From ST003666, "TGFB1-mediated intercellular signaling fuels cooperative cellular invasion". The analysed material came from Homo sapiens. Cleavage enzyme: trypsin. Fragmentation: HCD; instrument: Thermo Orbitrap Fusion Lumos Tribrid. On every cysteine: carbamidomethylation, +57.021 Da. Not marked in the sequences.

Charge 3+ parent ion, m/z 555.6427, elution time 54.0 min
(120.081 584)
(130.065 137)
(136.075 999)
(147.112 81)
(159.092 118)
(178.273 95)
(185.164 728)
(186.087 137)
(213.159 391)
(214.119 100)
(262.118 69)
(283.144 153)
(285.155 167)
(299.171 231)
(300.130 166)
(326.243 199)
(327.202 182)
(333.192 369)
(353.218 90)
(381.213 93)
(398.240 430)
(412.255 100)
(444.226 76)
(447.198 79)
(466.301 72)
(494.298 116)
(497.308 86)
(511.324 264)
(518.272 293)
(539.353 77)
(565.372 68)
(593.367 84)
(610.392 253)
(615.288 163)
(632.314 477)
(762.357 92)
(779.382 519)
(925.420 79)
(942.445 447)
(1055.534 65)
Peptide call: LVLVNALYFNGQWK
Reliability: 99%
Next best: none in contention
Modified residues: none; Formula: C81H121N19O19; Mass error: -1.4 ppm; Matched intensity: 86%; Bonds covered: 10 of 13; Organism: Homo sapiens
What each peak is: imm. Y 136.075, a2+ 185.164, imm. F 120.081, y6+ 779.382, y5+ 632.314, y7+ 942.445, internal LVNA 398.240, b2+ 213.159, y2+ 333.192, y4+ 518.272, b6+ 610.392, internal NAL 299.171, b3+ 326.243, internal LVN 327.202, internal VNA 285.155, internal NGQ 300.130, y5-NH3+ 615.288, internal NA 186.087, imm. W 159.092, internal VN 214.119, y6-NH3+ 762.357, b6-NH3+ 593.367, y1+ 147.112, internal FNGQ 447.198, y7-NH3+ 925.420, b5+ 539.353, y3-NH3+ 444.226, internal FN 262.118, y8+ 1055.534